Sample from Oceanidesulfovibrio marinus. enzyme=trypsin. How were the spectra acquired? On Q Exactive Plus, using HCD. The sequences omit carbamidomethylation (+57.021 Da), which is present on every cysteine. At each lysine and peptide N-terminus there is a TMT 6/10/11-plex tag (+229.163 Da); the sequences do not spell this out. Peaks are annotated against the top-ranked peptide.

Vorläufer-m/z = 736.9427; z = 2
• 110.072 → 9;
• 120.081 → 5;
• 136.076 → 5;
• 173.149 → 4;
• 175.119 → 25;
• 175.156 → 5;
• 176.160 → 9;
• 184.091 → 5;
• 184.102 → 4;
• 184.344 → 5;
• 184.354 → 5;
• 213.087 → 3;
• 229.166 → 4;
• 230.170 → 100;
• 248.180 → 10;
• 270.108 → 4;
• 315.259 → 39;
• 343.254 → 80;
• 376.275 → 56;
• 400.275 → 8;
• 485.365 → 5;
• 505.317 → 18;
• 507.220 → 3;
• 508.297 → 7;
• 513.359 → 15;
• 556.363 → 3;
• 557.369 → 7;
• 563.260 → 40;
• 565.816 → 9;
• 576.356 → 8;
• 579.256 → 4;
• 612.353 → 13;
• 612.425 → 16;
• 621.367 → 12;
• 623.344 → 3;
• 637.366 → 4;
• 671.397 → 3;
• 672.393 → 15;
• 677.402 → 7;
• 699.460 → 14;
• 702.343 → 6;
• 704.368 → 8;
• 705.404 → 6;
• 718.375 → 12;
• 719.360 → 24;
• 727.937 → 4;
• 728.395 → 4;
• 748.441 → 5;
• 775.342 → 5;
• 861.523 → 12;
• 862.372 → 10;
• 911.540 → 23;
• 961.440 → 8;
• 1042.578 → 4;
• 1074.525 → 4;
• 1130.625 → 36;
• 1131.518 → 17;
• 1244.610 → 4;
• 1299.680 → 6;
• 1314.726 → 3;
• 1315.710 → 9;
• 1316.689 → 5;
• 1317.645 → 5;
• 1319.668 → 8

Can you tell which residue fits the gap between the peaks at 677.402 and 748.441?
A residue mass of 71.037, that of alanine (A), matches the observed gap of 71.039.

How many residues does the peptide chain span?
Residue count: 10.

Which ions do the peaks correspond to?
y1+ = 376.275; y2+ = 505.317; y3+ = 576.356; y4+ = 677.402; y5+ = 748.441; y6+ = 861.523; y9+ = 1130.625; y9++ = 565.816; b1+ = 343.254; b4+ = 612.353; a1+ = 315.259; precursor-H2O++ = 727.937; internal PGD = 270.108; whole tag = 230.170

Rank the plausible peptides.
LPGDLATAEK
Estimated probability: 0.99
Runners-up: none found
Likely interfering peptide: IGLVSPDMQER [z=2] - y1+ = 175.119; b2+ = 400.275; b3+ = 513.359; y4+ = 563.260; b4+ = 612.425; b5+ = 699.460; y6+ = 775.342; y7+ = 862.372; b7+ = 911.540; y8+ = 961.440; b8+ = 1042.578; y9+ = 1074.525; b10+ = 1299.680